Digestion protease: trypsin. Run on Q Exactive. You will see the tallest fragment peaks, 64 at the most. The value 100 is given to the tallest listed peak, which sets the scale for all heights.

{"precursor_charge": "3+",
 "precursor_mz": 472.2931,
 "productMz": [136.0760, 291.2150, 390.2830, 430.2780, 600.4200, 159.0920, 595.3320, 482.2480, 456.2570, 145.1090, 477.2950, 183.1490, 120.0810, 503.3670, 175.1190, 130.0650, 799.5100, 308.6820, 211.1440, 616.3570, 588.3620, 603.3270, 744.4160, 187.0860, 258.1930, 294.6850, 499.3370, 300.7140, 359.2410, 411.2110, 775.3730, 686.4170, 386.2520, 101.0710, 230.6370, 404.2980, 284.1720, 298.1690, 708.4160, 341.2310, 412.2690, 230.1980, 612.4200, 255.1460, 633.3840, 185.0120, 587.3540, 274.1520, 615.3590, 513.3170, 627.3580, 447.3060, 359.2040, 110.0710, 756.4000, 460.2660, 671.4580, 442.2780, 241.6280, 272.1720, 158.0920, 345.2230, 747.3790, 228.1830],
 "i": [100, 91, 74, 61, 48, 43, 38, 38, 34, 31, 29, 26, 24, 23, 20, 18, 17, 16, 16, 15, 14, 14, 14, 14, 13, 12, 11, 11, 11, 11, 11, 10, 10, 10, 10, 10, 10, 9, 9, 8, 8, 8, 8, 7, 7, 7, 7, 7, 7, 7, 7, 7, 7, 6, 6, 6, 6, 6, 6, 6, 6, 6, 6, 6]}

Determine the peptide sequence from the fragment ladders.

The precursor ion (m/z 472.2931, charge 3+) has a neutral mass of 1413.857 Da.

y fragments, read from the C-terminus, starting with one water and one proton (19.018):
y1 291.2150: +272.1972 = K(+144.10)
y2 390.2830: +99.0680 = V
y3 503.3670: +113.0840 = L/I
y4 600.4200: +97.0530 = P
y5 671.4580: +71.0380 = A
y6 799.5100: +128.0520 = Q
What remains between the final y ion and the whole peptide (MH+)? 615.35 = an unassigned stretch

b-ion ladder, read starting at the N-terminus, from a single proton (1.007):
b1 258.1930: +257.1857 = L/I with the terminal +144.10
b2 359.2410: +101.0480 = T
b3 430.2780: +71.0370 = A
b4 616.3570: +186.0790 = W
b5 744.4160: +128.0590 = Q

Assigned peptide (+144.10)-ITAWQAPIVK(+144.10), theoretical mass 1413.859 Da. The mass differences alone cannot distinguish L from I.

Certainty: very strong, 99%
Fragment annotation: 291.22 is y1, 390.28 is y2, 430.28 is b3, 600.42 is y4, 159.09 is imm(W), 145.11 is tag ion, 503.37 is y3, 799.51 is y6, 616.36 is b4, 588.36 is a4, 744.42 is b5, 258.19 is b1, 300.71 is y4(2+), 359.24 is b2, 101.07 is imm(Q), 341.23 is b2-H2O, 412.27 is b3-H2O, 230.20 is a1, 671.46 is y5